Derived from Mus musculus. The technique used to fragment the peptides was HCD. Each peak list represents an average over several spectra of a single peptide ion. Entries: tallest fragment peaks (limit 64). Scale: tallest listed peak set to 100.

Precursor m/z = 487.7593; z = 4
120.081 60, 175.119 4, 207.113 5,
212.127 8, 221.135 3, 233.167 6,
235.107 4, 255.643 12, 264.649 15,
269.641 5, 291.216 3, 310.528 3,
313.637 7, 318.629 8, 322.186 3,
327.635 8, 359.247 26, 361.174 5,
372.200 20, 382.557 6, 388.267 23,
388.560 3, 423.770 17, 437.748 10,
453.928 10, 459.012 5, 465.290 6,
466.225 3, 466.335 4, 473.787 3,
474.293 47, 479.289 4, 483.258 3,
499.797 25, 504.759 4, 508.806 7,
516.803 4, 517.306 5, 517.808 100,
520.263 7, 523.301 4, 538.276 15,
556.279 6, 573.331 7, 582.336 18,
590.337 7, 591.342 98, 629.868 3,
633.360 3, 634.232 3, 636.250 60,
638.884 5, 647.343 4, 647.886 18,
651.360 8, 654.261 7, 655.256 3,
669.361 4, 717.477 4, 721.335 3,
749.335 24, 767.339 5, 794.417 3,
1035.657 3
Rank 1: (+144.10)-ASS(+79.97)PSLFSTEGK(+144.10)PK(+144.10) - 0.80 / (+144.10)-AS(+79.97)SPSLFSTEGK(+144.10)PK(+144.10) - 0.20
Source protein: SH3 domain-containing kinase-binding protein 1 (Sh3kbp1, Q8R550)
Residues: 629-642
Peak annotations (first sequence): y1+ +K(+144.10) = 291.216, y2+ +P = 388.267, y4+ +GK(+144.10) = 717.477, y4++ = 359.247, y5++ +E = 423.770, y6++ +T = 474.293, y7++ +S = 517.808, y8++ +F = 591.342, y9++ +L = 647.886, b5+ = 654.261, b6+ +L = 767.339, y6-H2O++ = 465.290, y7-H2O++ = 508.806, y8-H2O++ = 582.336, y9-H2O++ = 638.884, b3-H3PO4+ = 372.200, b5-H3PO4+ = 556.279, b5-H2O+ = 636.250, b6-H3PO4+ = 669.361, b6-H2O+ = 749.335, prec-H2O++++ = 483.258, internal FS-CO = 207.113, internal FS = 235.107, Imm-F = 120.081, b5+ iso1 = 655.256